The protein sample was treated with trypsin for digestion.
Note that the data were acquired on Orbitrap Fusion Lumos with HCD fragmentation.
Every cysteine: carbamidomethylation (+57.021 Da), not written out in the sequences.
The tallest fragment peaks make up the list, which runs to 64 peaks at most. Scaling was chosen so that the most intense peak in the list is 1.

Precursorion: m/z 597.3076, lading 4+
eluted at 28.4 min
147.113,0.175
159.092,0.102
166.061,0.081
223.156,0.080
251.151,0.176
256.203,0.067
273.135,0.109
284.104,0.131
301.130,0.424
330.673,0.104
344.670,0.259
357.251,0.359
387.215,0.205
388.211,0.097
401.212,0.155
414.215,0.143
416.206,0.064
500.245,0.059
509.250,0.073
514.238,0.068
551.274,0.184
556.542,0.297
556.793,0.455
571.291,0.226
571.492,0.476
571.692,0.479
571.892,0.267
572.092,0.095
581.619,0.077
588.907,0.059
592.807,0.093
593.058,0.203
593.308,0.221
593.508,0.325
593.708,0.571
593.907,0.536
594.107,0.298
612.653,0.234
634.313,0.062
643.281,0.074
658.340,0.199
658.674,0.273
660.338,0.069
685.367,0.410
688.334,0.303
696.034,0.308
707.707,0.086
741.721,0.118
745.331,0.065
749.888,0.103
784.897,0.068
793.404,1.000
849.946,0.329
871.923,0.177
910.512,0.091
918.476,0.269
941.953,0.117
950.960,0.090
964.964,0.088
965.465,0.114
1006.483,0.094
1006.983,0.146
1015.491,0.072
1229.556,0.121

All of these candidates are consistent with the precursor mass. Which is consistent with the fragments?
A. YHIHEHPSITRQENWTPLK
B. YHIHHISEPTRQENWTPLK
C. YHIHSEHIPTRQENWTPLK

YHIHHISEPTRQENWTPLK, candidate B. Ion matches (b and y): 14 for A, 22 for B and 16 for C.

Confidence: almost certain, 99%
Fragment matches: y13^2 = 793.404, y18^4 iso1 = 556.793, b2 = 301.130, y11^2 = 685.367, y3 = 357.251, y14^2 = 849.946, y17^3 = 696.034, b5 = 688.334, y18^4 = 556.542, y16^3 iso1 = 658.674, y15^2 = 918.476, b5^2 = 344.670, y15^3 = 612.653, parent-NH3^4 iso1 = 593.308, parent-NH3^4 = 593.058, y16^3 = 658.340, b4 = 551.274, b14^2 = 871.923, HI internal = 251.151, y1 = 147.113, b6^2 = 401.212, b16-NH3^2 = 1006.983, b3 = 414.215, y18^3 = 741.721, b15^2 iso1 = 965.465, a2 = 273.135, y12^2 = 749.888, imm(W) = 159.092, HIH internal = 388.211, b16-H2O^2 = 1006.483, parent-H2O^4 = 592.807, b15^2 = 964.964, HI-CO internal = 223.156, b14^3 = 581.619, b8^2 = 509.250, b16^2 = 1015.491, a5 = 660.338, y13-NH3^2 = 784.897, b8-H2O^2 = 500.245